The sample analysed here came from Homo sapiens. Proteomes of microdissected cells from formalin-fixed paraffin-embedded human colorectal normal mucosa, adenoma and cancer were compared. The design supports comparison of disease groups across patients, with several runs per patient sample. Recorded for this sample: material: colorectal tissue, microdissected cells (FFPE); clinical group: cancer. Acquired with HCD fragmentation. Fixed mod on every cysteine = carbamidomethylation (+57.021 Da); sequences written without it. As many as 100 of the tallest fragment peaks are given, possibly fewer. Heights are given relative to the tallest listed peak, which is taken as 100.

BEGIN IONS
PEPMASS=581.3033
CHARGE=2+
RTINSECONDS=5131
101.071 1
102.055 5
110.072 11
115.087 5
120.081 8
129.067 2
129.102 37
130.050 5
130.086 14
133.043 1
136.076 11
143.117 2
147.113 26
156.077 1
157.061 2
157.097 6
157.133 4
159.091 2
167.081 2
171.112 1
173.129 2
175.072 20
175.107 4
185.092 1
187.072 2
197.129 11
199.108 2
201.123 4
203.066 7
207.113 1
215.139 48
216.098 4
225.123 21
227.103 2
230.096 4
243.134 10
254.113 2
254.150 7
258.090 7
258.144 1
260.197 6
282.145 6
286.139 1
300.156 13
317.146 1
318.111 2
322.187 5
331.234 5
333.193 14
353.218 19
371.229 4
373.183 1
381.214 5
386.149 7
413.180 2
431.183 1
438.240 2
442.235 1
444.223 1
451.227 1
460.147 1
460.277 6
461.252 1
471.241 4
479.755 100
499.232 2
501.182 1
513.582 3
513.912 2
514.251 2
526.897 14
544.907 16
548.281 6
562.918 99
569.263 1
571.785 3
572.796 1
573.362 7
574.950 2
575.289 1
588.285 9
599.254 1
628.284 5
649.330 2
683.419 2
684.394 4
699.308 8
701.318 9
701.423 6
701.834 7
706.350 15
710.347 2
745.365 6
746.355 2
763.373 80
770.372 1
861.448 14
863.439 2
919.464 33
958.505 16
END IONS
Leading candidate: ELGVGGTSQWK
Estimated confidence: fairly high
Competing matches: none
Mods: none
Molecular formula: C51H80N14O17
Theoretical neutral mass: 1160.5826 Da
Error: +8.1 ppm
Explained intensity: 40%
Bonds covered: 9 of 10
Species: Homo sapiens
Measured neutral mass: 1160.592 Da
Fragment matches: 101.07 imm. Q; 102.06 a1; 129.10 y1-H2O; 130.09 y1-NH3; 147.11 y1; 159.09 imm. W; 215.14 a2; 216.10 internal GGT; 225.12 b2-H2O; 243.13 b2; 282.15 b3-H2O; 300.16 b3; 317.15 internal TSQ; 333.19 y2; 373.18 y7-H2O²⁺; 381.21 b4-H2O; 438.24 b5-H2O; 444.22 y3-NH3; 451.23 y9-H2O²⁺; 461.25 y3; 548.28 y4; 649.33 y5; 706.35 y6; 745.37 y7-H2O; 763.37 y7; 919.46 y9